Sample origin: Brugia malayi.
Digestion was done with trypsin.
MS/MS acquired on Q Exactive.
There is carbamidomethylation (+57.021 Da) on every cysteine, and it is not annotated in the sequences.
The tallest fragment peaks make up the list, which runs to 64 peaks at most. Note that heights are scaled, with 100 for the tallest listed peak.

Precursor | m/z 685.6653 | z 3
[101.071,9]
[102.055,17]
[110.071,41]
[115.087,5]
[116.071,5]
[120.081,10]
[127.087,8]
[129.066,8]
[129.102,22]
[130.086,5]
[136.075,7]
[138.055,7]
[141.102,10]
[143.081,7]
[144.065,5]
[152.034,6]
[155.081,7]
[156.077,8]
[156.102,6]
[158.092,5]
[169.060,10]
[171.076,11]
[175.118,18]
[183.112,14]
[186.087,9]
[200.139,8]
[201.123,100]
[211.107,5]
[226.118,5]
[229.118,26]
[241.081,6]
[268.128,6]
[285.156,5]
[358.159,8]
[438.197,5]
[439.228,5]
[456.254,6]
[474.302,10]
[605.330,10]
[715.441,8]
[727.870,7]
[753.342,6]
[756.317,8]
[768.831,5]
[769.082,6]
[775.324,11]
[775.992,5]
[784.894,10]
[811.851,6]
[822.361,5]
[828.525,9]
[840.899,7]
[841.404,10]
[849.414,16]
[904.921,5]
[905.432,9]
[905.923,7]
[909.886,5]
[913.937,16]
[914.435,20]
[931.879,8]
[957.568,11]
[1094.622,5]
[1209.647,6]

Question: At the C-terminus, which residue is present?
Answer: Arginine (R).

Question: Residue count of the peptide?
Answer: 17 amino acid residues.

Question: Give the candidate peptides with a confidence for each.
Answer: DLEENNMN[Deamidated]HELQISVLR
Match probability: 0.95

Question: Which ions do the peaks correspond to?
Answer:
mz,ion
201.123,a2
110.071,H immonium
229.118,b2
914.435,y15^2+ 13C
175.118,y1
102.055,E immonium
913.937,y15^2+
849.414,y14^2+
957.568,y8
841.404,y14-NH3^2+ 13C
605.330,y10^2+
784.894,y13^2+
474.302,y4
828.525,y7
905.432,y15-NH3^2+
101.071,Q immonium
715.441,y6
358.159,b3
840.899,y14-NH3^2+
727.870,y12^2+
1209.647,y10
158.092,y1-NH3
211.107,b2-H2O
1094.622,y9
904.921,y15-H2O^2+